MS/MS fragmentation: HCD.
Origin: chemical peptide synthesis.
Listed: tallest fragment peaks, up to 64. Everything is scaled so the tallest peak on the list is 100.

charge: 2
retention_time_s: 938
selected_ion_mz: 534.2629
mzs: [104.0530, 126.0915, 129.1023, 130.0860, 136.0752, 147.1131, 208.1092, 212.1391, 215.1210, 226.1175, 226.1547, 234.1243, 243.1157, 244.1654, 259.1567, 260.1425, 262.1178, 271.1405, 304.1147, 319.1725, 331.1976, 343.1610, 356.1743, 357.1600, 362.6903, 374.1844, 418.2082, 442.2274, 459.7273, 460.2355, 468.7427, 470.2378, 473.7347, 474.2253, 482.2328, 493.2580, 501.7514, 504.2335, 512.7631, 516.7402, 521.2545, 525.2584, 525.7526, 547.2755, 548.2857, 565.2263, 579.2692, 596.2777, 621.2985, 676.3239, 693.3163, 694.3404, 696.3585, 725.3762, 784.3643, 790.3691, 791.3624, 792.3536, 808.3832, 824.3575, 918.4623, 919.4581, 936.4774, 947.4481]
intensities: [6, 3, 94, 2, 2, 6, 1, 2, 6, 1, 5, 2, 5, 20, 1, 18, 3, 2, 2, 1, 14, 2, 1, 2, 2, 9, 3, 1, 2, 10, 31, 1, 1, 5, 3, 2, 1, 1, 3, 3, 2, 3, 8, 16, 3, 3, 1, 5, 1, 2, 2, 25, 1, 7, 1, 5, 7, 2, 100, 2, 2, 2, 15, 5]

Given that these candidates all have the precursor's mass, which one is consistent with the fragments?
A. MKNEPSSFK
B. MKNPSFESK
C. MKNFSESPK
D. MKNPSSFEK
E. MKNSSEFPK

Choice C (MKNFSESPK). Matching b and y ions: 7 for A, 7 for B, 13 for C, 7 for D and 9 for E.

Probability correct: 99%
Fragment assignments: 104.0530 (Imm-M); 129.1023 (y1-H2O); 130.0860 (y1-NH3); 147.1131 (y1); 226.1547 (y2-H2O); 234.1243 (int. NF-CO); 243.1157 (b2-NH3); 244.1654 (y2); 260.1425 (b2); 262.1178 (int. NF); 304.1147 (int. SES); 331.1976 (y3); 356.1743 (b3-H2O); 357.1600 (b3-NH3); 374.1844 (b3); 442.2274 (y4-H2O); 460.2355 (y4); 468.7427 (y8++); 493.2580 (a4); 521.2545 (b4); 525.2584 (prec-H2O++); 525.7526 (prec-NH3++); 547.2755 (y5); 676.3239 (y6-H2O); 694.3404 (y6); 790.3691 (y7-H2O); 791.3624 (y7-NH3); 808.3832 (y7); 824.3575 (b7); 918.4623 (y8-H2O); 919.4581 (y8-NH3); 936.4774 (y8)